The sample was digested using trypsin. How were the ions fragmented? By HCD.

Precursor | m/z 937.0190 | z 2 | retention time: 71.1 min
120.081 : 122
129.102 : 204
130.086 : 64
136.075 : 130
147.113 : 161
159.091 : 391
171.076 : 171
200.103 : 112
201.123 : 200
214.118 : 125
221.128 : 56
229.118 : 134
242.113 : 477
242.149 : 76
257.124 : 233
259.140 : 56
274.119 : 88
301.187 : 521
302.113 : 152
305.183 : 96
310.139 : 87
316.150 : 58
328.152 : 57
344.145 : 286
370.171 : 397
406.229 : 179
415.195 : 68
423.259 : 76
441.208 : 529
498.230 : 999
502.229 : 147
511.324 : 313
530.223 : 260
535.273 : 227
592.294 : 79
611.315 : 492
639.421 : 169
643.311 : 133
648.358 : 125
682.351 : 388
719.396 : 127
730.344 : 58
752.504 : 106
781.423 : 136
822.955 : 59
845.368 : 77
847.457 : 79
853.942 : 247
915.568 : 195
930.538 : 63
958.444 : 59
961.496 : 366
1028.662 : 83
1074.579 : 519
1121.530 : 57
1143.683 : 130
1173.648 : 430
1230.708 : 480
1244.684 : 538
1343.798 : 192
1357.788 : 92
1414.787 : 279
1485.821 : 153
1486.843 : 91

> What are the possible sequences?
DIDWLSDIYLKPLPGK
Conf.: 90%

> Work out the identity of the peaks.
y1 +K 147.113; y3 +PG 301.187; y5 +PL 511.324; y6 +K 639.421; y7 +L 752.504; y8 +Y 915.568; y9 +I 1028.662; y10 +D 1143.683; y11 +S 1230.708; y12 +L 1343.798; y14(2+) +DW 822.955; b2 +DI 229.118; b3 +D 344.145; b4 +W 530.223; b5 +L 643.311; b6 +S 730.344; b7 +D 845.368; b8 +I 958.444; b9 +Y 1121.530; y1-18 129.102; y1-17 130.086; a2 201.123; a3 316.150; a4 502.229; internal-IDW 415.195; Y immonium 136.075; W immonium 159.091

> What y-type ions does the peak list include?
y1, y3, y5, y6, y7, y8, y9, y10, y11, y12 and y14.